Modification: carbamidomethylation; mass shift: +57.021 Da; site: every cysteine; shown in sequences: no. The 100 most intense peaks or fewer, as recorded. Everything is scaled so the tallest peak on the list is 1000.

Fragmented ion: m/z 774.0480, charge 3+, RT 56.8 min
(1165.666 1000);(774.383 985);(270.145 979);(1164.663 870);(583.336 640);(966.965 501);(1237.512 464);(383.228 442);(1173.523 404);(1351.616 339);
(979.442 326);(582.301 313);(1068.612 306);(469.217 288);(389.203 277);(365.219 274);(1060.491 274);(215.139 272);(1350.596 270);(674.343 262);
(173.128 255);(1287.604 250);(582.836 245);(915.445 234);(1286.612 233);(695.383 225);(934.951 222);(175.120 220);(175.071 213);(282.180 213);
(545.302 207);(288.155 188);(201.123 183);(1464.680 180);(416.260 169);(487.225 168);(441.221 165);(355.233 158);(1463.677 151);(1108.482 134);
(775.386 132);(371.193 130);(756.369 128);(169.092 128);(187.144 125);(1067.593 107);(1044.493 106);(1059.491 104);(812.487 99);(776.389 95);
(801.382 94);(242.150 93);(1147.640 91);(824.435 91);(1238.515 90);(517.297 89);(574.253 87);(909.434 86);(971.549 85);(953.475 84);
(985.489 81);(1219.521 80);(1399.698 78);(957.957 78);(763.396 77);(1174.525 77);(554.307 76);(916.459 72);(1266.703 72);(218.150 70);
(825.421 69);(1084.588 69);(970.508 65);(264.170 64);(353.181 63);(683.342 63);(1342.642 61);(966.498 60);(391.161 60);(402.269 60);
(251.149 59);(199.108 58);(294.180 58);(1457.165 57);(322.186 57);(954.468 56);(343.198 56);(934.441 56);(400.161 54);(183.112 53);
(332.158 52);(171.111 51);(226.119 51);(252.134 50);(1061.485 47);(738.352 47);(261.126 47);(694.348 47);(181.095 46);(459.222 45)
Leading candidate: SSLTPYAHLIEEGM[Oxidation]TEEQIR - strong
Mods: oxidation on M14
Mass error: +7.3 ppm
Matched intensity: 36%
Cleavages seen: 12 of 19
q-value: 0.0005
Taxon: Sordaria macrospora
Precursor neutral mass: 2319.122 Da
Residues whose order the peaks leave open: P5-H8, G13-T15, Q18-I19
What each peak is:
ion	m/z
y1	175.120
y3	416.260
y4	545.302
y5	674.343
y8	979.442
y9	1108.482
y10	1237.512
y11	1350.596
y12	1463.677
b2	175.071
b3	288.155
b4	389.203
b9	970.508
y8-CH4SO	915.445
y9-CH4SO	1044.493
y10-H2O	1219.521
y11-CH4SO	1286.612
y12-CH4SO	1399.698
y15-NH3++	909.434
y16-NH3++	957.957
b3-H2O	270.145
b4-H2O	371.193
internal AHL	322.186
internal PYA	332.158
internal PYAH	469.217
internal PYAHL	582.301
internal PYAHLI	695.383
y10 isotope	1238.515
y11-CH4SO isotope	1287.604
y12 isotope	1464.680

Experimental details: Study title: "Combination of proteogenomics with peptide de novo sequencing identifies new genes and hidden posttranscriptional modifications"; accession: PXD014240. The specimen is from Sordaria macrospora. Recorded for this sample: strain: R19027 (wild type); genotype: wild type; genome: PRJNA391581; material: mycelium; time: 7 days; medium: BMM liquid medium; method: trypsin digestion, pH 8. The peptides come from proteins digested with trypsin.